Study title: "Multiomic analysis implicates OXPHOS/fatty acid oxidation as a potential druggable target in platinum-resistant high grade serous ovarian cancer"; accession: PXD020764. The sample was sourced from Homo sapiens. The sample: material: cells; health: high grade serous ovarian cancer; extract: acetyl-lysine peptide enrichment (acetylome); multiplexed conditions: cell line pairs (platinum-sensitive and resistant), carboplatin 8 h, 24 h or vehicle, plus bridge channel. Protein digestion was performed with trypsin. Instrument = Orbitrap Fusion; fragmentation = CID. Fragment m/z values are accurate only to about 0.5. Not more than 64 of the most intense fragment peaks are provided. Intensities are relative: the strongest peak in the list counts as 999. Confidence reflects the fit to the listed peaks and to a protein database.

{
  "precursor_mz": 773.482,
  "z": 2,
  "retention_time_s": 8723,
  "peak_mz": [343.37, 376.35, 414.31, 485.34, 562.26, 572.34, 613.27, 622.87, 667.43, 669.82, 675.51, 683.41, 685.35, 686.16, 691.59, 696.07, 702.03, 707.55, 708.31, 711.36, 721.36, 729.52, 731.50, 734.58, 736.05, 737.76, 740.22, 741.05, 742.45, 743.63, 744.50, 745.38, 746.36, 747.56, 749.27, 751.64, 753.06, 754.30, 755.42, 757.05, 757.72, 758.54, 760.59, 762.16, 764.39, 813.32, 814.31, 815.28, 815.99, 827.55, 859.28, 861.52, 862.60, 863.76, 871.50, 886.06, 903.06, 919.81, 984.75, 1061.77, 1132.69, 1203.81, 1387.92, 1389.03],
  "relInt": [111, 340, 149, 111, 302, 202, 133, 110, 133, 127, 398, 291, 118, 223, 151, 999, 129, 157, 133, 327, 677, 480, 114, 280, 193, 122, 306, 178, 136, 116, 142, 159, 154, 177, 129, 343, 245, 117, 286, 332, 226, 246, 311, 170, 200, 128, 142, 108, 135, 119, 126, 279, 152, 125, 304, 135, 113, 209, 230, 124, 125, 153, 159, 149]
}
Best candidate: (tmt)-LAASLWLWK(tmt)
Reliability: 0.99
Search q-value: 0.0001
Taxon: Homo sapiens
Measured neutral mass: 1544.949 Da
Residues the ladder does not order: none
Peak labels: 675.51 (y(3)), 376.35 (y(1)), 871.50 (b(6)), 562.26 (y(2)), 861.52 (y(4)), 984.75 (b(7)), 572.34 (b(4)), 764.39 (prec-H2O++), 1203.81 (y(8)), 862.60 (y(4) iso1), 414.31 (b(2)), 667.43 (b(5)-H2O), 1132.69 (y(7)), 1061.77 (y(6)), 685.35 (b(5)), 485.34 (b(3)), 343.37 (b(1))